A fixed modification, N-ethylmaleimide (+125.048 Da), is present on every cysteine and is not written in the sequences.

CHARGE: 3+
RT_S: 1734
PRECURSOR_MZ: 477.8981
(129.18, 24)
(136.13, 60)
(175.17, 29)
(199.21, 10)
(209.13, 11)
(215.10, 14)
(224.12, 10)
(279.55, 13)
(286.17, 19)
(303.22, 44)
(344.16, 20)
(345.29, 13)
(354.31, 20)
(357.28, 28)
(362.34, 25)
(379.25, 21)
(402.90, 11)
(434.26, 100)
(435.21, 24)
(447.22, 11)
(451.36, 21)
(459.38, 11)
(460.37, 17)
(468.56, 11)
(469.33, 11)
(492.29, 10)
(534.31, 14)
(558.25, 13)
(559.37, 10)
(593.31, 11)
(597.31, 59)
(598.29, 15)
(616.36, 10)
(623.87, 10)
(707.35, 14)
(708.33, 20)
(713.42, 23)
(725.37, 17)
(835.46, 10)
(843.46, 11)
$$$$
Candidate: [Acetyl]-QAHLTNQYMQR
Estimated confidence: good
Mass error: -0.0 ppm | Cleavages seen: 8 of 10 | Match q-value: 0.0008 | Residues whose order the peaks leave open: Q1-H3
Peaks accounted for:
| m/z | ion |
|---|---|
| 434.26 | y3 |
| 136.13 | imm. Y |
| 597.31 | y4 |
| 303.22 | y2 |
| 175.17 | y1 |
| 435.21 | y3 isotope |
| 379.25 | b3 |
| 354.31 | b6²⁺ |
| 708.33 | y5-NH3 |
| 286.17 | y2-NH3 |
| 725.37 | y5 |
| 598.29 | y4 isotope |
| 707.35 | b6 |
| 593.31 | b5 |
| 835.46 | b7 |
| 224.12 | b2-H2O |
| 492.29 | b4 |

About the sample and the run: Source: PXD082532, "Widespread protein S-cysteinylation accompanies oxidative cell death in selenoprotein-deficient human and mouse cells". Species in the dataset: Homo sapiens and Mus musculus. Sample details: extract: in-gel tryptic digest. Digestion enzyme: trypsin. Spectra were recorded on Orbitrap Fusion Lumos using HCD fragmentation. Fragment m/z values are accurate only to about 0.5.